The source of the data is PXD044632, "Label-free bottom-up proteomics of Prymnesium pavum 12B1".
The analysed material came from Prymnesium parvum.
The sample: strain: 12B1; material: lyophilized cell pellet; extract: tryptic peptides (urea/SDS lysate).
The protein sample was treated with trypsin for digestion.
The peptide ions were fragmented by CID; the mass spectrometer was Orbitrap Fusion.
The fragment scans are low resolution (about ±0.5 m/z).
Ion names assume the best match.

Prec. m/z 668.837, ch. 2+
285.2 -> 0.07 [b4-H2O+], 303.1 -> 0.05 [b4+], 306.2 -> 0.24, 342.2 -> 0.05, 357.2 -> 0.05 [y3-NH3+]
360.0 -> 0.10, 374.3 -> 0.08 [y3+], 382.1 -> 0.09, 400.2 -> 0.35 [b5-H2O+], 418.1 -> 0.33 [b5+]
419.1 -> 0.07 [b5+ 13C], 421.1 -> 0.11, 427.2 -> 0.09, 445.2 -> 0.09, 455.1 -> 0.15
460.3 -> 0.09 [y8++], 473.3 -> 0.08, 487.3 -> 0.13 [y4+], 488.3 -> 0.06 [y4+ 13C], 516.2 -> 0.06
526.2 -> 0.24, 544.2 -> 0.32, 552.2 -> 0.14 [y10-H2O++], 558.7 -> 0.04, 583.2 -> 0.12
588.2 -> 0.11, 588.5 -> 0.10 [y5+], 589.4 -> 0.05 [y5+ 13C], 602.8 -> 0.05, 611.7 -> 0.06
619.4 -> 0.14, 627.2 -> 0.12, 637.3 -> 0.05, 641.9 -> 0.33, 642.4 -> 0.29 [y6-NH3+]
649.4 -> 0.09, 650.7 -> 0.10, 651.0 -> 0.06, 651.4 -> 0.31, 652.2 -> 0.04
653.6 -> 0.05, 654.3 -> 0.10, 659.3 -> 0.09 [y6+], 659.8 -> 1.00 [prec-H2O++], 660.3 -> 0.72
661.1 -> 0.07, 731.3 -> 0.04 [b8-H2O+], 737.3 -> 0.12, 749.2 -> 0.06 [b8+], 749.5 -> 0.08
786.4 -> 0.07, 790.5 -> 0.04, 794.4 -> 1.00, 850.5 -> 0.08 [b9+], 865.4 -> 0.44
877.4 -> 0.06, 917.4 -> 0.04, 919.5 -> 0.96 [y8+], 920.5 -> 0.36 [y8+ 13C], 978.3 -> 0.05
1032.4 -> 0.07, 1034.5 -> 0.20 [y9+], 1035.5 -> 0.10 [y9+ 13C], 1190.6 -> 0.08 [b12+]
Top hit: GGTSDPYATLQVK
Certainty: near certain
Monoisotopic mass: 1335.6670 Da | Explained intensity: 44% | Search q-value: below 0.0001 | Protein: Calmodulin (AB1Y20_003861, A0AB34J7S2) | Taxon: Prymnesium parvum | Observed mass: 1335.659 Da | Residues whose order the peaks leave open: G1-S4, P6-Y7, Q11-V12